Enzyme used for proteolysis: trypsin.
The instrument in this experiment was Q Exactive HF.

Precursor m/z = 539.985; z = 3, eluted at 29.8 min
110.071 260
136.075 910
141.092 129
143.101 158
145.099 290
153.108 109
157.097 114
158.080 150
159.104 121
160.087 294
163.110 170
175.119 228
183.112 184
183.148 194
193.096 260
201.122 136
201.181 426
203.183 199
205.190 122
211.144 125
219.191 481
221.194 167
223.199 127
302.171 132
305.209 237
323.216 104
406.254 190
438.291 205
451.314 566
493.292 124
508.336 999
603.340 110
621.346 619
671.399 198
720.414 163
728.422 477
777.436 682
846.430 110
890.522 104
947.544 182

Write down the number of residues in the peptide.
10 residues.

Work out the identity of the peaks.
y1 +K(+304.21) at 451.31, y2 +G at 508.34, y3 +Y at 671.40, y4 +G at 728.42, b1 +(+304.21)-T at 406.25, b2 +S at 493.29, b3 +Q at 621.35, b4 +V at 720.41, b5 +G at 777.44, b6 +L at 890.52, b7 +G at 947.54, b3-H2O at 603.34, internal-VG at 157.10, imm. Y at 136.08, whole tag at 305.21

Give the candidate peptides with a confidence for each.
(+304.21)-TSQVGLGYGK(+304.21)
Probability: 99%
Competing matches: none found

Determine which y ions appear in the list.
y1, y2, y3 and y4.